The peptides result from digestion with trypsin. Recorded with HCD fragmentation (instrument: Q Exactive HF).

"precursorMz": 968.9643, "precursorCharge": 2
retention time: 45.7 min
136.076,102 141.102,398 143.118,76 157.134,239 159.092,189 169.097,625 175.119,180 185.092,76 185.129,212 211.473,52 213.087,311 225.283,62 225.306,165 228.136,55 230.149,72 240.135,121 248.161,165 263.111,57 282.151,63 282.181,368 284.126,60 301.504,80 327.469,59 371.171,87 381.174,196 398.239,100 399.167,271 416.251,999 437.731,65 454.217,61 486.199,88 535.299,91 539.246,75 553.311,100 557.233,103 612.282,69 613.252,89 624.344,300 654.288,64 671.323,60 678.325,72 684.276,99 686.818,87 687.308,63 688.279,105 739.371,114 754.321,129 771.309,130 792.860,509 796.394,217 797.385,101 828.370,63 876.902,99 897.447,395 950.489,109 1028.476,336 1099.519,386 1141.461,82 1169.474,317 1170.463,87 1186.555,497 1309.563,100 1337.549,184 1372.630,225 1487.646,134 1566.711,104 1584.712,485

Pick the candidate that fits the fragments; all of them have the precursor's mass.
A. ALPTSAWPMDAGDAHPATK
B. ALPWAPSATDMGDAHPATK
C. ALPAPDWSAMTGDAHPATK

C, that is, ALPAPDWSAMTGDAHPATK.

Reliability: 99%
Peak assignments: 141.102 [internal PA-CO]; 157.134 [a2]; 159.092 [imm. W]; 169.097 [internal PA]; 185.092 [internal PD-CO]; 185.129 [b2]; 213.087 [internal PD]; 230.149 [y2-H2O]; 248.161 [y2]; 282.181 [b3]; 284.126 [internal APD]; 381.174 [internal PAPD]; 398.239 [y4-H2O]; 399.167 [internal PDW]; 416.251 [y4]; 486.199 [internal PDWS]; 535.299 [y5-H2O]; 553.311 [y5]; 557.233 [internal PDWSA]; 624.344 [y6]; 654.288 [internal PAPDWS]; 686.818 [y13++]; 688.279 [internal PDWSAM]; 739.371 [y7]; 792.860 [y15++]; 796.394 [y8]; 828.370 [y16++]; 876.902 [y17++]; 897.447 [y9]; 1028.476 [y10]; 1099.519 [y11]; 1186.555 [y12]; 1372.630 [y13]; 1487.646 [y14]; 1566.711 [y15-H2O]; 1584.712 [y15]